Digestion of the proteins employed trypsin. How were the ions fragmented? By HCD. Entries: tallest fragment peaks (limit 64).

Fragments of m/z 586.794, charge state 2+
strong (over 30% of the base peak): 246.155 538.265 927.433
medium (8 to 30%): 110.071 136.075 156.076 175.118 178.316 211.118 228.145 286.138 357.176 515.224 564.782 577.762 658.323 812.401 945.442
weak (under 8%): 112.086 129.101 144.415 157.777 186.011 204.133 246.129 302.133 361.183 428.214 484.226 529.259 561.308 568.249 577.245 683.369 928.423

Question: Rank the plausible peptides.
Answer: ARWTPAEDAR
Probability: 99%

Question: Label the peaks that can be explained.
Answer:
| m/z | ion |
|---|---|
| 112.09 | imm. R-NH3 |
| 175.12 | y1+ |
| 211.12 | b2-NH3+ |
| 228.15 | b2+ |
| 246.16 | y2+ |
| 361.18 | y3+ |
| 658.32 | y6+ |
| 683.37 | b6+ |
| 812.40 | b7+ |
| 927.43 | b8+ |
| 928.42 | y8-NH3+ |
| 945.44 | y8+ |

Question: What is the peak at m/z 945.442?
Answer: m/z 945.442 is assigned as y8+, that is, the last 8 residues (WTPAEDAR), charge 1+.

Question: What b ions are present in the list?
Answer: b2, b6, b7 and b8.